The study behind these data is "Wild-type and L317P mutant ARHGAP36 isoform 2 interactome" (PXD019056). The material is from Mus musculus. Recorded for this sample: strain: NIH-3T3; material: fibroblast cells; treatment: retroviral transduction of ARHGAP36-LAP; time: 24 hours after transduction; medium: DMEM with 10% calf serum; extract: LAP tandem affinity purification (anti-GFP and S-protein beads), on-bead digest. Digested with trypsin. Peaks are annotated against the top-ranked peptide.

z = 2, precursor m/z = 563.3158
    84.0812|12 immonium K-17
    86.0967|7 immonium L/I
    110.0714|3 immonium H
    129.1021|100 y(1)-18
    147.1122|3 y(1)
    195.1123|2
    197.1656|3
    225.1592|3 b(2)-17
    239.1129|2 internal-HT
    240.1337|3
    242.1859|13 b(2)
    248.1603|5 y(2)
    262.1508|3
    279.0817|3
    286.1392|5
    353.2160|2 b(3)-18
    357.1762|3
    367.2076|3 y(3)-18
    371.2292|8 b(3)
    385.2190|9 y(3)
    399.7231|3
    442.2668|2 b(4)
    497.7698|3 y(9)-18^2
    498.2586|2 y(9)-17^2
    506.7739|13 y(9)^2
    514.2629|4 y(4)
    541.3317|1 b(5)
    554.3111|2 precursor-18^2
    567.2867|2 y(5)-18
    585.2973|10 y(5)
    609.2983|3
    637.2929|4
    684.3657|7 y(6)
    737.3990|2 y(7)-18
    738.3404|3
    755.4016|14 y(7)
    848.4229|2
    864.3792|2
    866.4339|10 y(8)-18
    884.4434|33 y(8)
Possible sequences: {"LKEAVAEHTK": 0.99}
Molecular formula: C49H84N14O16; Bond coverage: 9 of 9; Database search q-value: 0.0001; Protein match: Prolyl endopeptidase-like (Prepl, Q8C167); Organism: Mus musculus; Precursor neutral mass: 1124.617 Da; Stretches of unproven order: none